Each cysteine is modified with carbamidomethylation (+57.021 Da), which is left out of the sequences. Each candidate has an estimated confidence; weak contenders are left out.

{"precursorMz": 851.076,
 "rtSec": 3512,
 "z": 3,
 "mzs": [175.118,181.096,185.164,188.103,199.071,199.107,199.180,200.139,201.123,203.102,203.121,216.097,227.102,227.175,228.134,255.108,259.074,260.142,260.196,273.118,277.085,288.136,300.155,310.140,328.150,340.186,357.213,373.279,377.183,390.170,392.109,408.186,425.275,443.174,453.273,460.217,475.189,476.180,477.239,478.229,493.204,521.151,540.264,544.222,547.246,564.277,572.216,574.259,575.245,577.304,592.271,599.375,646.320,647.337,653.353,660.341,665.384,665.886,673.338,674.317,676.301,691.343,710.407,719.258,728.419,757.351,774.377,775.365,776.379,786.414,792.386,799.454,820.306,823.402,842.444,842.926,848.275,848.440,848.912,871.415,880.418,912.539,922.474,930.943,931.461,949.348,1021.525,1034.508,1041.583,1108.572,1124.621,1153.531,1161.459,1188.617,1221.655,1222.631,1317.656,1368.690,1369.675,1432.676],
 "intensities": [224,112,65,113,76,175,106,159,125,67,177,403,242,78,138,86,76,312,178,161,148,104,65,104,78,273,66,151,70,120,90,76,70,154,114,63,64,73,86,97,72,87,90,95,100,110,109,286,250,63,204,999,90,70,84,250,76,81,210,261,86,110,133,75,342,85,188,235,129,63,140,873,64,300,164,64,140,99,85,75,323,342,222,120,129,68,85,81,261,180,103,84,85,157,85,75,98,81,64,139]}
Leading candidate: NTGYGVVTPTEDEM(+15.99)ELAEPELIK [secure]
PTMs: oxidation on M14
Chemical formula: C110H175N25O42S
Share of listed intensity explained: 64%
Cleavages seen: 16 of 22
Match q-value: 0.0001
Neutral mass: 2550.206 Da
Ion assignments:
* 260.196 = y(2)
* 373.279 = y(3)
* 599.375 = y(5)
* 728.419 = y(6)
* 799.454 = y(7)
* 912.539 = y(8)
* 1041.583 = y(9)
* 1188.617 = y(10)
* 1317.656 = y(11)
* 1432.676 = y(12)
* 880.418 = y(15)^2
* 930.943 = y(16)^2
* 216.097 = b(2)
* 273.118 = b(3)
* 493.204 = b(5)
* 592.271 = b(6)
* 691.343 = b(7)
* 792.386 = b(8)
* 710.407 = y(6)-18
* 1124.621 = y(10)-64
* 1368.690 = y(12)-64
* 199.071 = b(2)-17
* 255.108 = b(3)-18
* 475.189 = b(5)-18
* 476.180 = b(5)-17
* 574.259 = b(6)-18
* 575.245 = b(6)-17
* 674.317 = b(7)-17
* 774.377 = b(8)-18
* 775.365 = b(8)-17
* 188.103 = a(2)
* 564.277 = a(6)
* 181.096 = internal TP-18
* 199.107 = internal TP
* 199.180 = internal LI-28
* 201.123 = internal VT
* 227.102 = internal EP
* 227.175 = internal LI
* 259.074 = internal EM(+15.99)-18
* 277.085 = internal EM(+15.99)
* 300.155 = internal TPT
* 310.140 = internal PTE-18
* 328.150 = internal PTE
* 340.186 = internal PEL
* 357.213 = internal GVVT
* 377.183 = internal GYGV
* 390.170 = internal M(+15.99)EL
* 392.109 = internal DEM(+15.99)
* 443.174 = internal PTED
* 453.273 = internal PELI
* 521.151 = internal EDEM(+15.99)
* 572.216 = internal PTEDE
* 719.258 = internal PTEDEM(+15.99)

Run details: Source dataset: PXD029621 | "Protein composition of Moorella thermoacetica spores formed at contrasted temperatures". Organism of origin: Moorella thermoacetica ATCC 39073. Sample conditions: strain: ATCC 39073; material: spores; treatment: sporulation at 55 °C; medium: meat liver agar; extract: total spore protein extract. Digested with trypsin. Which instrument and fragmentation? Exactive Plus and HCD.